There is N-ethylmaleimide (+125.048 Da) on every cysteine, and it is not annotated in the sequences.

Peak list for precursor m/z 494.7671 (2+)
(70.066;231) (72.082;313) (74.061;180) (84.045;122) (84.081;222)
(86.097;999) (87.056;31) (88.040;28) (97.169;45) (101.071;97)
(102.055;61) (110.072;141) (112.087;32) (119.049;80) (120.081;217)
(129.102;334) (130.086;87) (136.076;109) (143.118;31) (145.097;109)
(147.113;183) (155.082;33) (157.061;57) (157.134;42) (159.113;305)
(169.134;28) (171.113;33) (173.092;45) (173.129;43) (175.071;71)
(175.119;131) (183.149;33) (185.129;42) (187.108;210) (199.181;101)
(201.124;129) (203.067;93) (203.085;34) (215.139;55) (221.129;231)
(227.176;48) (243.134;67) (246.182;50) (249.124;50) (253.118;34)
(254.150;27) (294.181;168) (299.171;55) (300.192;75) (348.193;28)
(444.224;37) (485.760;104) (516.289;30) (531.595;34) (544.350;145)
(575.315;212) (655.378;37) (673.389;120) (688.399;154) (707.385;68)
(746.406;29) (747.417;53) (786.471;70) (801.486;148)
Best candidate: SDLEGIQVK
Match confidence: 99%
Next best: n/a
Elemental formula: C42H73N11O16 | Mass error: -4.1 ppm | Bond coverage: 5 of 8 | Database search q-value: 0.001 | Measured neutral mass: 987.520 Da
Peaks accounted for:
(70.066;231) [n/a] (72.082;313) [immonium V] (74.061;180) [n/a] (84.045;122) [immonium E-H2O] (84.081;222) [immonium K-NH3]
(86.097;999) [immonium L/I] (87.056;31) [n/a] (88.040;28) [immonium D] (97.169;45) [n/a] (101.071;97) [immonium Q]
(102.055;61) [immonium E] (110.072;141) [n/a] (112.087;32) [n/a] (119.049;80) [n/a] (120.081;217) [n/a]
(129.102;334) [y1-H2O] (130.086;87) [y1-NH3] (136.076;109) [n/a] (143.118;31) [n/a] (145.097;109) [n/a]
(147.113;183) [y1] (155.082;33) [n/a] (157.061;57) [n/a] (157.134;42) [n/a] (159.113;305) [n/a]
(169.134;28) [n/a] (171.113;33) [n/a] (173.092;45) [n/a] (173.129;43) [n/a] (175.071;71) [a2]
(175.119;131) [n/a] (183.149;33) [n/a] (185.129;42) [n/a] (187.108;210) [n/a] (199.181;101) [n/a]
(201.124;129) [n/a] (203.067;93) [b2] (203.085;34) [n/a] (215.139;55) [n/a] (221.129;231) [n/a]
(227.176;48) [n/a] (243.134;67) [n/a] (246.182;50) [y2] (249.124;50) [n/a] (253.118;34) [n/a]
(254.150;27) [n/a] (294.181;168) [n/a] (299.171;55) [int(GIQ)] (300.192;75) [n/a] (348.193;28) [n/a]
(444.224;37) [n/a] (485.760;104) [prec-H2O++] (516.289;30) [n/a] (531.595;34) [n/a] (544.350;145) [y5]
(575.315;212) [n/a] (655.378;37) [y6-H2O] (673.389;120) [y6] (688.399;154) [n/a] (707.385;68) [n/a]
(746.406;29) [n/a] (747.417;53) [n/a] (786.471;70) [y7] (801.486;148) [n/a]
Another precursor seems to contribute: SVLISAGNVK/2 at m/z 494.30, with b2 187.108, b3 300.192, y6 575.315, y7 688.399, y8 801.486

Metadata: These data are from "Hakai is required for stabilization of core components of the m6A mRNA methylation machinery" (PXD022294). The sample was sourced from Drosophila melanogaster. Conditions of this sample: strain: S2R+; material: cells; genotype: control knockdown (lacZ dsRNA). Enzyme: trypsin. MS/MS on Q Exactive Plus, fragmentation by HCD.